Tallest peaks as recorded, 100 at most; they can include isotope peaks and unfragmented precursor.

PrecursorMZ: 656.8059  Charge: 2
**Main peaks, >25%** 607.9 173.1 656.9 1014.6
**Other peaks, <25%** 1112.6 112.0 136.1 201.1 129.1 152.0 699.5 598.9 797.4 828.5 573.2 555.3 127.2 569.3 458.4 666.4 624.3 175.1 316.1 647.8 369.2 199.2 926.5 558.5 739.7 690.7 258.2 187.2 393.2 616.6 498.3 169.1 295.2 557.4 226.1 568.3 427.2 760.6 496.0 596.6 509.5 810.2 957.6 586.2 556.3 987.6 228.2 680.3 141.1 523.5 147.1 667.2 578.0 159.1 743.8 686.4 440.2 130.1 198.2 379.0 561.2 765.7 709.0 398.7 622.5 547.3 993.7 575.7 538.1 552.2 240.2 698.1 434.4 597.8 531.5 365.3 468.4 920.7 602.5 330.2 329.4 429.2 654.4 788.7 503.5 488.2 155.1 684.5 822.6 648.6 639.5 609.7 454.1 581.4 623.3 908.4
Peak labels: y1-H2O at 129.1, y1 at 147.1, a2 at 173.1, b2 at 201.1, b3-H2O at 240.2, b3 at 258.2, b4-H2O at 369.2, y3 at 427.2, y4-H3PO4 at 458.4, y5-H3PO4 at 586.2, p-H3PO4 2+ at 607.9, y6-H3PO4 at 699.5, y6 at 797.4, y7-H3PO4 at 828.5, y7-H2O at 908.4, y7 at 926.5, y8-H3PO4 at 957.6, y9-H3PO4 at 1014.6, y9 at 1112.6
Rank 1: SLGEEIQES(ph)LK
Probability: 99%
Modifications: phosphorylation on S9 | Molecular formula: C52H90N13O24P | Theoretical neutral mass: 1311.5959 Da | Bonds covered: 6 of 10 | Protein: Nestin (NES, P48681) | Protein positions: 548-558 | Protein's organism: Homo sapiens | Residues whose order the peaks leave open: S1-L2, I6-E8, S9-L10

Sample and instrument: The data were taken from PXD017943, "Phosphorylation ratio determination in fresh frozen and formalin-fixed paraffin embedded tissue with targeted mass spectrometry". Organism(s): Homo sapiens. Recorded for this sample: material: fresh frozen brain tissue; clinical group: glioblastoma multiforme. The mass spectrometer was Orbitrap Fusion Lumos. Fragment m/z values are accurate only to about 0.5.